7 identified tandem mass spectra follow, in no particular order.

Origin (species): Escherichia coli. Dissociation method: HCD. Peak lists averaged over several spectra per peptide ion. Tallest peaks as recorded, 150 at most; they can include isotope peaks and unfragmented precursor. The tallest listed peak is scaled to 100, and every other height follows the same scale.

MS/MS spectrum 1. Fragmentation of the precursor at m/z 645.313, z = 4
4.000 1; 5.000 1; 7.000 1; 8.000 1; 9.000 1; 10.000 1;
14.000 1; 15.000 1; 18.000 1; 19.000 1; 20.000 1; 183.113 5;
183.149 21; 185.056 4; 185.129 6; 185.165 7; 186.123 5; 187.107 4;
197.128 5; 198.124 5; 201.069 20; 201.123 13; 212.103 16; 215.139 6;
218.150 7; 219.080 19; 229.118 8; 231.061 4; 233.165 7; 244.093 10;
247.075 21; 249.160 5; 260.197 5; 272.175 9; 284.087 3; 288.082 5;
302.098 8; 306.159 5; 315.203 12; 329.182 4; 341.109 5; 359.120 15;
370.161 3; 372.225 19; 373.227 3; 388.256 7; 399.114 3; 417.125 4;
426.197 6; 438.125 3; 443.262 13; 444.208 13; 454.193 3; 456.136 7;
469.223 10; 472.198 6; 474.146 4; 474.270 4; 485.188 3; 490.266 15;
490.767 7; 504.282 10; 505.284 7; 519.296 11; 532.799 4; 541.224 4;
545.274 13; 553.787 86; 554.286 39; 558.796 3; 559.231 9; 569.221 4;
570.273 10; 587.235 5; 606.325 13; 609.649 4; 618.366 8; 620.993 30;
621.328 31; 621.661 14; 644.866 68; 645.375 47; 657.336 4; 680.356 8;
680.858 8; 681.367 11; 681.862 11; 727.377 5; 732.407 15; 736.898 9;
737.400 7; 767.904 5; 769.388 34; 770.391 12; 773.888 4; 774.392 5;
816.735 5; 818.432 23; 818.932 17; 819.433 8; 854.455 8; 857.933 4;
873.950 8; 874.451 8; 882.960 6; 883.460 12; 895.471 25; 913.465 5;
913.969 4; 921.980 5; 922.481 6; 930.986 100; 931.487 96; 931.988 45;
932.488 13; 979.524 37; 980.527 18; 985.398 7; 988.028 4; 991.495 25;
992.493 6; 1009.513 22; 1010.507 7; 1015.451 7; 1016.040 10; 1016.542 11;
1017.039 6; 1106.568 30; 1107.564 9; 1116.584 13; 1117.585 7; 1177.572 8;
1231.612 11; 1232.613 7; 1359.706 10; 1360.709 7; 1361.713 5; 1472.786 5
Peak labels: 218.15 y2 +AK | 315.20 y3 +P | 372.23 y4 +G | 443.26 y5 +A | 606.33 y6 +Y | 769.39 y7 +Y | 979.52 y9 +PI | 490.27 y9²⁺ | 1116.58 y10 +H | 558.80 y10²⁺ | 1231.61 y11 +D | 1359.71 y12 +K | 680.36 y12²⁺ | 1472.79 y13 +I | 736.90 y13²⁺ | 818.43 y14²⁺ +Y | 930.99 y16²⁺ +PQ | 620.99 y16³⁺ | 1016.04 y18²⁺ +GL | 247.08 b2 +MD | 201.12 y2-NH3 | 873.95 y15-NH3²⁺ | 921.98 y16-H2O²⁺ | 219.08 a2 | 244.09 GEG internal | 284.09 N[Deamidated]GE-H2O internal | 288.08 DN[Deamidated]G internal | 302.10 N[Deamidated]GE internal | 359.12 N[Deamidated]GEG internal | 417.13 DN[Deamidated]GE internal | 373.23 y4 isotope | 490.77 y9²⁺ isotope | 621.33 y16³⁺ isotope | 621.66 y16³⁺ 2nd isotope | 680.86 y12²⁺ isotope | 681.37 y12²⁺ 2nd isotope | 681.86 y12²⁺ 3rd isotope | 737.40 y13²⁺ isotope | 770.39 y7 isotope | 818.93 y14²⁺ isotope | 819.43 y14²⁺ 2nd isotope | 874.45 y15-NH3²⁺ isotope | 922.48 y16-H2O²⁺ isotope | 931.49 y16²⁺ isotope | 931.99 y16²⁺ 2nd isotope | 932.49 y16²⁺ 3rd isotope | 980.53 y9 isotope | 1016.54 y18²⁺ isotope | 1017.04 y18²⁺ 2nd isotope | 1117.59 y10 isotope | 1232.61 y11 isotope | 1360.71 y12 isotope | 1361.71 y12 2nd isotope
Candidate sequences: {"MDN[Deamidated]GEGLPQYIKDHPIYYAGPAK": "confident"}
Mods: deamidation on N3
Backbone bonds with an ion: 15 of 22
Protein match: Fumarate hydratase class I, aerobic (fumA, P0AC33)

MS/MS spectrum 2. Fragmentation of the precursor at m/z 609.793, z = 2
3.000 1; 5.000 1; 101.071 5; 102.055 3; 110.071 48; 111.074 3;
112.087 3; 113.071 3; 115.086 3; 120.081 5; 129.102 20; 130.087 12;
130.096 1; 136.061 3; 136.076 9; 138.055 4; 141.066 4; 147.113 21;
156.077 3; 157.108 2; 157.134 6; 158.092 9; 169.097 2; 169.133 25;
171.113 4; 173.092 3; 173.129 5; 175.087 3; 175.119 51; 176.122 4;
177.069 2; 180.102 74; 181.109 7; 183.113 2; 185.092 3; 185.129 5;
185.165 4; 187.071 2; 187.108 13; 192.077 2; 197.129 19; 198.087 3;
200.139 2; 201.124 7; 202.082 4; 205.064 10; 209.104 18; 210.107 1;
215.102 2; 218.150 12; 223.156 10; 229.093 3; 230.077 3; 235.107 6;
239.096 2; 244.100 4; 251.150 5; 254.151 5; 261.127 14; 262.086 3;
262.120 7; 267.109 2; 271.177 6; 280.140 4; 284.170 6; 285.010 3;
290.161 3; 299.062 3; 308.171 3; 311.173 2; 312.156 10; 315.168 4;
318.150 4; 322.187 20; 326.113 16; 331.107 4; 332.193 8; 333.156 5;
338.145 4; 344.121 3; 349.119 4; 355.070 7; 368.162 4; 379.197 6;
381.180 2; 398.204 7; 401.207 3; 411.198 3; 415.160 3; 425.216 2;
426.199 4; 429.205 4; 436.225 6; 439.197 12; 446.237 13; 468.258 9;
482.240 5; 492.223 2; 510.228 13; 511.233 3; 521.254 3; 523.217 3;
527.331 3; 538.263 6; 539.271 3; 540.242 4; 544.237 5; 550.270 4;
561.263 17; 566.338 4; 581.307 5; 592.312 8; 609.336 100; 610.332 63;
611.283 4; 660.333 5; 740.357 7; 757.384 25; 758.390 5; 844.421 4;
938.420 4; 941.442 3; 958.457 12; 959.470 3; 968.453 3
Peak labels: 147.11 y1 +K | 218.15 y2 +A | 332.19 y3 +N | 446.24 y4 +N | 561.26 y5 +D | 660.33 y6 +V | 757.38 y7 +P | 379.20 y7²⁺ | 844.42 y8 +S | 958.46 y10 +GG | 261.13 b2 +LM[Oxidation] | 318.15 b3 +G | 129.10 y1-H2O | 130.09 y1-NH3 | 200.14 y2-H2O | 201.12 y2-NH3 | 315.17 y3-NH3 | 429.21 y4-NH3 | 544.24 y5-NH3 | 740.36 y7-NH3 | 941.44 y10-NH3 | 197.13 b2-CH4SO | 254.15 b3-CH4SO | 311.17 b4-CH4SO | 398.20 b5-CH4SO | 202.08 GGS internal | 262.09 M[Oxidation]GG internal | 312.16 PVD internal | 344.12 DNN internal | 349.12 M[Oxidation]GGS internal | 415.16 DNNA internal | 426.20 PVDN internal | 540.24 PVDNN internal | 611.28 PVDNNA internal | 758.39 y7 isotope | 959.47 y10 isotope
Candidate sequences: {"LM[Oxidation]GGSPVDNNAK": "confident"}
Mods: oxidation on M2
Backbone bonds with an ion: 10 of 11
Protein match: D-xylose-binding periplasmic protein (xylF, P37387)

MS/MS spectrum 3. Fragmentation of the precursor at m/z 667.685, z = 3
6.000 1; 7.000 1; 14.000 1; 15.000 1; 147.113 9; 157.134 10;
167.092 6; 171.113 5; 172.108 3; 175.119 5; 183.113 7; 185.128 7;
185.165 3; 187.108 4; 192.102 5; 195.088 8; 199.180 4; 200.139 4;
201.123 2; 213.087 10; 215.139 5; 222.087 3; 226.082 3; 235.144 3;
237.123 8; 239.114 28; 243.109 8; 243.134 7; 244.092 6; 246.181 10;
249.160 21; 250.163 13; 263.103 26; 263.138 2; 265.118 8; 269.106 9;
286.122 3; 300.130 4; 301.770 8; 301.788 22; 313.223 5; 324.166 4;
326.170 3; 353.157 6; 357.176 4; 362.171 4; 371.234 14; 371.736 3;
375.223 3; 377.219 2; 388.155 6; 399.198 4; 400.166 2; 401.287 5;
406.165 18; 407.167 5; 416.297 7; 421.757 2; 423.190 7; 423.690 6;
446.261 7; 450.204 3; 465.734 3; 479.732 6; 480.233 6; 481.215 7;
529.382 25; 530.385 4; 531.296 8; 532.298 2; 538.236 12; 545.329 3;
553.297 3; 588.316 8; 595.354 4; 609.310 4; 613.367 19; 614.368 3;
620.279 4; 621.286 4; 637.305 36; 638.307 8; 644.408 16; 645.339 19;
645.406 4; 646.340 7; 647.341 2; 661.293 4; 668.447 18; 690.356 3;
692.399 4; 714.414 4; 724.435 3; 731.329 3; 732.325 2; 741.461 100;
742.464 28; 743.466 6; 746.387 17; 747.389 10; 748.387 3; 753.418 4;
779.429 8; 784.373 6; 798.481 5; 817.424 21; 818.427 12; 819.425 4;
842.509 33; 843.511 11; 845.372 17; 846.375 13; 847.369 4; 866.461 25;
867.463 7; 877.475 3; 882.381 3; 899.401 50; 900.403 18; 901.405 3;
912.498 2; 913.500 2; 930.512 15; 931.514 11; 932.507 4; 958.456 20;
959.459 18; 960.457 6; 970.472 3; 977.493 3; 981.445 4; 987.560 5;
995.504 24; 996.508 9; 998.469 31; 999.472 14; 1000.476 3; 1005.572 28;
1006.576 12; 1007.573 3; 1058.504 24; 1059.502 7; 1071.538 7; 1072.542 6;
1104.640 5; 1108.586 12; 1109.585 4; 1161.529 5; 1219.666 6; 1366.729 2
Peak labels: 147.11 y1 +K | 246.18 y2 +V | 377.22 y3 +M | 531.30 y5 +PG | 588.32 y6 +G | 645.34 y7 +G | 746.39 y8 +T | 817.42 y9 +A | 930.51 y10 +L | 692.40 y14²⁺ | 269.11 b2 +MH | 406.17 b3 +H | 731.33 b6 +PDI | 845.37 b7 +N | 423.19 b7²⁺ | 958.46 b8 +L | 479.73 b8²⁺ | 1071.54 b9 +I | 912.50 y10-H2O | 388.16 b3-H2O | 243.11 b4-H2O²⁺ | 286.12 PGM internal | 326.17 PDI internal | 553.30 PDINL internal | 407.17 b3 isotope | 423.69 b7²⁺ isotope | 480.23 b8²⁺ isotope | 532.30 y5 isotope | 646.34 y7 isotope | 647.34 y7 2nd isotope | 732.33 b6 isotope | 747.39 y8 isotope | 748.39 y8 2nd isotope | 818.43 y9 isotope | 819.43 y9 2nd isotope | 846.38 b7 isotope | 847.37 b7 2nd isotope | 913.50 y10-H2O isotope | 931.51 y10 isotope | 932.51 y10 2nd isotope | 959.46 b8 isotope | 960.46 b8 2nd isotope | 1072.54 b9 isotope
Candidate sequences: {"MHHPDINLILATGGPGMVK": "confident"}
Mods: none
Backbone bonds with an ion: 15 of 18
Protein match: Bifunctional aldehyde-alcohol dehydrogenase AdhE (adhE, P0A9Q7)

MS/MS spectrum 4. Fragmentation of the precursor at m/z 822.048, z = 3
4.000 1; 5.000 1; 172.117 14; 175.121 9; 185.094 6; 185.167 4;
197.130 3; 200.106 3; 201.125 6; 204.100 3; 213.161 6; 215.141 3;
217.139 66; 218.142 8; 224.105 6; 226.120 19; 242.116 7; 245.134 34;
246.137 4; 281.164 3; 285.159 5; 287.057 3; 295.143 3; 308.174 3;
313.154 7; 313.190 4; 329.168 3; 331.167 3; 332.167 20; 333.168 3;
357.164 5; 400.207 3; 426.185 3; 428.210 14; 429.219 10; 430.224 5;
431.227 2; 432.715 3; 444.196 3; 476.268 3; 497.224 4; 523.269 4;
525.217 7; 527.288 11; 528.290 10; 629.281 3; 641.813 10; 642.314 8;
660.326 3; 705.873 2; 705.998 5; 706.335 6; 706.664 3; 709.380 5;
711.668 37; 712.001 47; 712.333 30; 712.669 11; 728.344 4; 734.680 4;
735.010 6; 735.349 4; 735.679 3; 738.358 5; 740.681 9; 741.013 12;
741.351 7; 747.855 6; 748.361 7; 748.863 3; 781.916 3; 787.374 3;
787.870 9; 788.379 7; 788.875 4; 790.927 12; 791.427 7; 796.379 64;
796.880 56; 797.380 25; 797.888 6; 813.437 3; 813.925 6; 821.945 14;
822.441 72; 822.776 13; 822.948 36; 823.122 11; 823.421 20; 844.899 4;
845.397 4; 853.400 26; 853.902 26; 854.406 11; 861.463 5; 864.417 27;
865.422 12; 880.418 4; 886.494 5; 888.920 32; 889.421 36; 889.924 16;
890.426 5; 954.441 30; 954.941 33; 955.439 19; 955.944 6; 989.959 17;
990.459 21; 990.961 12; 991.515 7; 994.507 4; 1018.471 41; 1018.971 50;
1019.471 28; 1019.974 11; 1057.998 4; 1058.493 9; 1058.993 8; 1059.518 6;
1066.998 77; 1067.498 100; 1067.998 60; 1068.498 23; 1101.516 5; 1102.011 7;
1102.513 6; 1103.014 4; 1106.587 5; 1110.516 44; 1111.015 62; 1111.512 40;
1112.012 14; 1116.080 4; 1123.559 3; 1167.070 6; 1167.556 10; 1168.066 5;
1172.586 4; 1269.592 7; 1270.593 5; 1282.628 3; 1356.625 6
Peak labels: 175.12 y1 +R | 523.27 y4 +SFN | 660.33 y5 +H | 864.42 y7 +GF | 432.72 y7²⁺ | 1282.63 y10 +RFD | 641.81 y10²⁺ | 747.86 y12²⁺ +PD | 796.38 y13²⁺ +P | 853.40 y14²⁺ +N | 888.92 y15²⁺ +A | 954.44 y16²⁺ +M | 989.96 y17²⁺ +A | 1018.47 y18²⁺ +G | 1067.00 y19²⁺ +P | 711.67 y19³⁺ | 1110.52 y20²⁺ +S | 740.68 y20³⁺ | 245.13 b2 +ML | 332.17 b3 +S | 429.22 b4 +P | 787.37 y13-H2O²⁺ | 787.87 y13-NH3²⁺ | 1058.00 y19-H2O²⁺ | 1058.49 y19-NH3²⁺ | 1101.52 y20-H2O²⁺ | 217.14 a2 | 185.09 SP internal | 201.13 LS internal | 224.11 SPG-H2O internal | 226.12 PGA internal | 242.12 SPG internal | 313.15 SPGA internal | 357.16 PGAM internal | 728.34 PPDRFD internal | 218.14 a2 isotope | 246.14 b2 isotope | 333.17 b3 isotope | 430.22 b4 isotope | 431.23 b4 2nd isotope | 642.31 y10²⁺ isotope | 712.00 y19³⁺ isotope | 712.33 y19³⁺ 2nd isotope | 712.67 y19³⁺ 3rd isotope | 741.01 y20³⁺ isotope | 741.35 y20³⁺ 2nd isotope | 748.36 y12²⁺ isotope | 748.86 y12²⁺ 2nd isotope | 788.38 y13-NH3²⁺ isotope | 788.88 y13-NH3²⁺ 2nd isotope | 796.88 y13²⁺ isotope | 797.38 y13²⁺ 2nd isotope | 797.89 y13²⁺ 3rd isotope | 853.90 y14²⁺ isotope | 854.41 y14²⁺ 2nd isotope | 865.42 y7 isotope | 889.42 y15²⁺ isotope | 889.92 y15²⁺ 2nd isotope | 890.43 y15²⁺ 3rd isotope | 954.94 y16²⁺ isotope | 955.44 y16²⁺ 2nd isotope | 955.94 y16²⁺ 3rd isotope | 990.46 y17²⁺ isotope | 990.96 y17²⁺ 2nd isotope | 1018.97 y18²⁺ isotope | 1019.47 y18²⁺ 2nd isotope | 1019.97 y18²⁺ 3rd isotope | 1058.99 y19-NH3²⁺ isotope | 1067.50 y19²⁺ isotope | 1068.00 y19²⁺ 2nd isotope | 1068.50 y19²⁺ 3rd isotope | 1102.01 y20-H2O²⁺ isotope | 1102.51 y20-H2O²⁺ 2nd isotope | 1103.01 y20-H2O²⁺ 3rd isotope | 1111.02 y20²⁺ isotope | 1111.51 y20²⁺ 2nd isotope | 1112.01 y20²⁺ 3rd isotope
Candidate sequences: {"MLSPGAMANPPDRFDGFHSFNR": "confident"}
Mods: none
Backbone bonds with an ion: 14 of 21

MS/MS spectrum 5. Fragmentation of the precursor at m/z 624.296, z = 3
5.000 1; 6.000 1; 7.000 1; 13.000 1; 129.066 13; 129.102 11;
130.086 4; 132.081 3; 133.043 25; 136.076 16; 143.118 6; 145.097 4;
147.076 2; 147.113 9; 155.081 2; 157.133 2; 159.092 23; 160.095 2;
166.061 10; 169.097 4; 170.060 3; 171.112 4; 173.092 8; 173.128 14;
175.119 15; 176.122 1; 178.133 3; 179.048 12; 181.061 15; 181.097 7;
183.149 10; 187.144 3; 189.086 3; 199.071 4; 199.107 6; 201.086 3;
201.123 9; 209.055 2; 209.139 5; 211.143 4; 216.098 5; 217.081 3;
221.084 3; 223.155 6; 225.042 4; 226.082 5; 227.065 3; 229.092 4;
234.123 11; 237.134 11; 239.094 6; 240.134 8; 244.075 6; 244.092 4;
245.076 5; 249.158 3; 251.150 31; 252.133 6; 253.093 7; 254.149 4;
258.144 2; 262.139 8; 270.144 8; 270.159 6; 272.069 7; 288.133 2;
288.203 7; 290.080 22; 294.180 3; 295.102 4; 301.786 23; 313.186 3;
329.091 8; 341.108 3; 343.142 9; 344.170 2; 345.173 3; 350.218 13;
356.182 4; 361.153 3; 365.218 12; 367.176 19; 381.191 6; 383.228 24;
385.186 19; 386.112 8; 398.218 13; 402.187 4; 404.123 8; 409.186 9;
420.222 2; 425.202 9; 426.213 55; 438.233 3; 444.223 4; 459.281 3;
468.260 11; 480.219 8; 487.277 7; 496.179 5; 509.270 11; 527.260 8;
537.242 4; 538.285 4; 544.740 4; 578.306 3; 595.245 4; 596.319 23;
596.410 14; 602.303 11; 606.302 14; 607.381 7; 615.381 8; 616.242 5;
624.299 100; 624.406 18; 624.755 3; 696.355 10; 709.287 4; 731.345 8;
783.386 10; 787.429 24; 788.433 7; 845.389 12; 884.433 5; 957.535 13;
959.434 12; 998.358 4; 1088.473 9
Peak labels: 147.11 y1 +K | 262.14 y2 +D | 425.20 y3 +Y | 538.29 y4 +L | 696.36 y6 +GT | 783.39 y7 +S | 884.43 y8 +T | 201.12 b2 +LS | 361.15 b3 +C[Carbamidomethyl] | 129.10 y1-H2O | 130.09 y1-NH3 | 343.14 b3-H2O | 173.13 a2 | 624.30 precursor³⁺ | 133.04 C(cam) immonium | 136.08 Y immonium
Candidate sequences: {"LSC[Carbamidomethyl]PITAEDTSGTLYDK": "fairly confident"}
Mods: carbamidomethylation on C3
Backbone bonds with an ion: 9 of 16
Protein match: Methionyl-tRNA formyltransferase (fmt, P23882)

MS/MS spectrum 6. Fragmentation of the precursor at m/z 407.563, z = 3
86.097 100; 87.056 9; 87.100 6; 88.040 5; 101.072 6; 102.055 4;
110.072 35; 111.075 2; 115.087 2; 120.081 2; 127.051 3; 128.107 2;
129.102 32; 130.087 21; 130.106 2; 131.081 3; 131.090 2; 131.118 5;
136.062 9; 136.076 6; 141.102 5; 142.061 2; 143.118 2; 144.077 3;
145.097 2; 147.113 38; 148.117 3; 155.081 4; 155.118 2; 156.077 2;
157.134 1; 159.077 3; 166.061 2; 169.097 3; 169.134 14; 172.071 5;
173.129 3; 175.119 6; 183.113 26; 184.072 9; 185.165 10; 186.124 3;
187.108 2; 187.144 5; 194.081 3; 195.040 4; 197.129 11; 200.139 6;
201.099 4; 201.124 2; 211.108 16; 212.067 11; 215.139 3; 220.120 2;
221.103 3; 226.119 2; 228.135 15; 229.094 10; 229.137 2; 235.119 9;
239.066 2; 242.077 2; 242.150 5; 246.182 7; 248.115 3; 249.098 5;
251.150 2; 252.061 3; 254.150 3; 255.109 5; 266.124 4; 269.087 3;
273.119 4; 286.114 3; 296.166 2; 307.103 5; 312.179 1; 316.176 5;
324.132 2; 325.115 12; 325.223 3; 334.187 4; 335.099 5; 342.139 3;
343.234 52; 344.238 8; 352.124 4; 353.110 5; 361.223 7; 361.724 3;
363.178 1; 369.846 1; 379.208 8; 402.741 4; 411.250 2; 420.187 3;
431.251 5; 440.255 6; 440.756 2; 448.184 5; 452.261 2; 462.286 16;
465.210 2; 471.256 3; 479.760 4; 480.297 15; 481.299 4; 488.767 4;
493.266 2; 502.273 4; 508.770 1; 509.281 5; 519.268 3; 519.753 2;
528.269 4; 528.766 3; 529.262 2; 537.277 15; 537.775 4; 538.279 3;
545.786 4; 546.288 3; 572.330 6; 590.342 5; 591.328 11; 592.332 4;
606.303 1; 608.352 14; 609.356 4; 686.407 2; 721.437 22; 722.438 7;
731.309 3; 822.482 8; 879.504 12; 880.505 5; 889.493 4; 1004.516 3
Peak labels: 147.11 y1 +K | 246.18 y2 +V | 343.23 y3 +P | 480.30 y4 +H | 608.35 y5 +Q | 721.44 y6 +L | 361.22 y6²⁺ | 822.48 y7 +T | 879.50 y8 +G | 440.26 y8²⁺ | 228.14 b2 +LN | 129.10 y1-H2O | 130.09 y1-NH3 | 325.22 y3-H2O | 462.29 y4-H2O | 591.33 y5-NH3 | 296.17 y5-NH3²⁺ | 402.74 y7-H2O²⁺ | 431.25 y8-H2O²⁺ | 488.77 y9-NH3²⁺ | 545.79 y10-NH3²⁺ | 211.11 b2-NH3 | 200.14 a2 | 131.08 GT-CO internal | 144.08 NG-CO internal | 159.08 GT internal | 169.13 PV-CO internal | 172.07 NG internal | 187.14 TL-CO internal | 197.13 PV internal | 201.10 NN-CO internal | 215.14 TL internal | 229.09 NN internal | 235.12 HP internal | 242.15 LQ internal | 255.11 NGT-H2O internal | 266.12 QH internal | 273.12 NGT internal | 286.11 NNG internal | 334.19 HPV internal | 363.18 QHP internal | 379.21 LQH internal | 86.10 L/I immonium | 87.06 N immonium | 101.07 Q immonium | 110.07 H immonium | 87.10 L/I immonium isotope | 111.08 H immonium isotope | 130.11 y1-H2O isotope | 131.09 y1-NH3 isotope | 148.12 y1 isotope | 229.14 b2 isotope | 344.24 y3 isotope | 361.72 y6²⁺ isotope | 440.76 y8²⁺ isotope | 481.30 y4 isotope | 546.29 y10-NH3²⁺ isotope | 592.33 y5-NH3 isotope | 609.36 y5 isotope | 722.44 y6 isotope | 880.51 y8 isotope
Candidate sequences: {"LNNGTLQHPVK": "confident"}
Mods: none
Backbone bonds with an ion: 9 of 10
Protein match: Small ribosomal subunit protein uS5 (rpsE, P0A7W1)

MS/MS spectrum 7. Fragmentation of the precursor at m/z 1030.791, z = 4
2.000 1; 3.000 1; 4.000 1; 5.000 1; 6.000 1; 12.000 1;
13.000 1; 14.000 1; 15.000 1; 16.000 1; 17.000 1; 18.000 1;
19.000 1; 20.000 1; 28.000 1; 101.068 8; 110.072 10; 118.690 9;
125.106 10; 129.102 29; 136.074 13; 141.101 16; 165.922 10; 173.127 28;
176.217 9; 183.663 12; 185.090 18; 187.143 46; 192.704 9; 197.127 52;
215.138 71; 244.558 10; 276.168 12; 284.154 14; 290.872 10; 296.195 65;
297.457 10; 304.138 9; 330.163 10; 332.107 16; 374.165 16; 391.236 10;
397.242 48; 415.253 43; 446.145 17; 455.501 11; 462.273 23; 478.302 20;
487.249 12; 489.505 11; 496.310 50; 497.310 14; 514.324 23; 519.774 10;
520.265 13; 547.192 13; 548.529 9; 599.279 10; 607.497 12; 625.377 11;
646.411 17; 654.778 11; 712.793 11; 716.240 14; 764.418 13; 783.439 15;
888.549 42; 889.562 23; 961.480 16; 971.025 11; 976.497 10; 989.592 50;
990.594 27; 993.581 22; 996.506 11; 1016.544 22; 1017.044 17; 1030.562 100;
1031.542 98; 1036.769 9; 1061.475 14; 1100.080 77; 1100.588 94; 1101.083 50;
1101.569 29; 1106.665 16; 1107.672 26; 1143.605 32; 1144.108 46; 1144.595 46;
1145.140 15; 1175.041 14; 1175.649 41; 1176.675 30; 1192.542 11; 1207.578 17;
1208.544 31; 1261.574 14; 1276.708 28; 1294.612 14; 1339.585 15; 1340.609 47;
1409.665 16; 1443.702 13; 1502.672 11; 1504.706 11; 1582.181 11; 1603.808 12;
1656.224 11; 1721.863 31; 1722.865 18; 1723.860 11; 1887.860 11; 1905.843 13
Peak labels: 391.24 y3 +MLK | 462.27 y4 +A | 783.44 y7 +HAL | 993.58 y9 +PL | 1106.67 y10 +I | 1100.08 y20²⁺ | 1143.61 y21²⁺ +S | 215.14 b2 +LT | 415.25 b4 +VT | 514.32 b5 +V | 888.55 b8 +FKV | 989.59 b9 +T | 1175.65 b11 +GE | 1276.71 b12 +T | 1721.86 b16 | 961.48 b18²⁺ +LS | 129.10 y1-H2O | 197.13 b2-H2O | 296.20 b3-H2O | 397.24 b4-H2O | 496.31 b5-H2O | 1603.81 b30-H2O²⁺ | 187.14 a2 | 185.09 SP internal | 276.17 FK internal | 332.11 TDD internal | 446.15 NTDD internal | 110.07 H immonium | 497.31 b5-H2O isotope | 889.56 b8 isotope | 990.59 b9 isotope | 1100.59 y20²⁺ isotope | 1101.08 y20²⁺ 2nd isotope | 1101.57 y20²⁺ 3rd isotope | 1144.11 y21²⁺ isotope | 1144.60 y21²⁺ 2nd isotope | 1722.87 b16 isotope | 1723.86 b16 2nd isotope
Candidate sequences: {"LTVTVFKVTGETNTDDLSPAPDAWSRPDIPLHALAMLK": "fairly confident"}
Mods: none
Backbone bonds with an ion: 15 of 37
Protein match: Aconitate hydratase B (acnB, P36683)